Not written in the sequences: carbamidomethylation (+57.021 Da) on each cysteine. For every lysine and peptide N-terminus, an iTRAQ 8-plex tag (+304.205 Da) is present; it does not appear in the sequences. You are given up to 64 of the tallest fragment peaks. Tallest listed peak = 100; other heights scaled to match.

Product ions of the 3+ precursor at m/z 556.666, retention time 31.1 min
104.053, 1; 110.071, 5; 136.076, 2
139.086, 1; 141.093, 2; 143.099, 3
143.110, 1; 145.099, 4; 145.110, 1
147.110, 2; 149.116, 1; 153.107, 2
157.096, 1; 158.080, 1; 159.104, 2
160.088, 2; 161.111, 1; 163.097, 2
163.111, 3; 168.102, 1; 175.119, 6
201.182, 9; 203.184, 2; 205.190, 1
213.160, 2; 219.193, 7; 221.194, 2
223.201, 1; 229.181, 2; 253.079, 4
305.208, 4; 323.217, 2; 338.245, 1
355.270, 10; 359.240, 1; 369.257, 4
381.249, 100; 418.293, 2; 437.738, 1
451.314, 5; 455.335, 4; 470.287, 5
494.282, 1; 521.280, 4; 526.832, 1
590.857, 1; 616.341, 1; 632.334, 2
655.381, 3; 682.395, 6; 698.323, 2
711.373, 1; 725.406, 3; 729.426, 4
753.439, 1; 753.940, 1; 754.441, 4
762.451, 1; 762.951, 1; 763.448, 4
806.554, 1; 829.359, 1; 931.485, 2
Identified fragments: 175.119 -> y(1); 359.240 -> y(3); 616.341 -> y(5); 729.426 -> y(6); 931.485 -> y(8); 369.257 -> b(1)^2+; 470.287 -> b(3)^2+; 526.832 -> b(4)^2+; 590.857 -> b(5)^2+; 655.381 -> b(6)^2+
Putative peptide: KSDLQELAR [good]
Modified residues: only the fixed ones | Molecular formula: C58[13C]14H126N20[15N]2O22 | Calculated mass: 1666.9827 Da | Bonds covered: 6 of 8 | From protein: Purine nucleoside phosphorylase (C7M84_015687, A0A3R7M3L2) | Location: 293-301 | Protein's organism: Penaeus vannamei | Order not fixed by the main ion series: S2-D3, L7-A8

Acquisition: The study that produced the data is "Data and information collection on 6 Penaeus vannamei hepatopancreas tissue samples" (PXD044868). Species: Penaeus vannamei. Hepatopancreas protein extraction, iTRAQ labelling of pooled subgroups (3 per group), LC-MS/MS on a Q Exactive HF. Experimental condition: material: hepatopancreas; treatment: white spot syndrome virus infection; time: 12 h post infection. Digestion of the proteins employed trypsin. Acquisition instrument: Q Exactive HF.